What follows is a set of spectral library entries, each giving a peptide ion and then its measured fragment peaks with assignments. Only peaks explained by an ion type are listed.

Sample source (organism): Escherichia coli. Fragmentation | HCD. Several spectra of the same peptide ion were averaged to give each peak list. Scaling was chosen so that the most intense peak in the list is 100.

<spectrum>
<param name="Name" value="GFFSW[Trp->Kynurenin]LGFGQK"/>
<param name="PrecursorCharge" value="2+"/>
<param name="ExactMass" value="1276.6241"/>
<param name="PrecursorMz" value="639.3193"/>
<mz>120.081 129.103 147.113 177.103 205.097 207.113 235.107 332.193 352.165 479.262 536.283 649.365 822.408 839.439 908.466 926.476 927.467 1073.541</mz>
<h>100 8 7 48 20 7 7 13 7 8 34 23 8 15 6 37 12 18</h>
<annotation>"imm(F)" "y(1)-H2O" "y(1)" "a(2)" "b(2)" "FS-CO internal" "FS internal" "y(3)" "b(3)" "y(4)" "y(5)" "y(6)" "y(7)-NH3" "y(7)" "y(8)-H2O" "y(8)" "y(8) M+1" "y(9)"</annotation>
</spectrum>
Estimated confidence: confident